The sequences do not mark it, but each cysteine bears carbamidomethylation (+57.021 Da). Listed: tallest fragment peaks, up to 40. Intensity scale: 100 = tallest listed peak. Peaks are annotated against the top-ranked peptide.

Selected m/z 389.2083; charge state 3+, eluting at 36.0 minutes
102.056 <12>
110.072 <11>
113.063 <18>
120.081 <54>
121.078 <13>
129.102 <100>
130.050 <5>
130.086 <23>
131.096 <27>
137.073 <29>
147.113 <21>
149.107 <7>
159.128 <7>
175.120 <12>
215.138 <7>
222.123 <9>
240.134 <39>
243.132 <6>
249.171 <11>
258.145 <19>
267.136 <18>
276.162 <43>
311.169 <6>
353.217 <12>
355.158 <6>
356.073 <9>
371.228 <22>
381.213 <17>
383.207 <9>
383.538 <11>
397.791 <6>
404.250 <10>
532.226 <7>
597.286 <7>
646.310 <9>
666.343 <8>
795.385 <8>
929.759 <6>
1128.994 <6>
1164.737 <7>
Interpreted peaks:
  102.056 a1
  120.081 imm F
  129.102 y1-H2O
  130.086 y1-NH3
  147.113 y1
  215.138 int IE-CO
  240.134 b2-H2O
  243.132 int IE
  258.145 b2
  276.162 y4++
  353.217 b3-H2O
  371.228 b3
  383.207 parent-H2O+++
  383.538 parent-H2O+++ isotope
  404.250 y3
  597.286 b5-H2O
  666.343 y5
  795.385 y6
Sequence: EKIEDFKEK
Probability correct: 0.99
Close rivals: none
Modifications: none; Mass error: +0.4 ppm; Bond coverage: 6 of 8; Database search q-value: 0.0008; Protein: C2 domain-containing protein (LOC112283620, A0A7I4E3H3); Neutral mass: 1164.603 Da

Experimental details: Taxonomy: Physcomitrium patens. Experimental condition: material: protonema; treatment: low light; mixed genotypes: wild type background (plastid roGFP2 sensor line) and gr1 knockout. The digestion used trypsin. Which instrument and fragmentation? Q Exactive and HCD.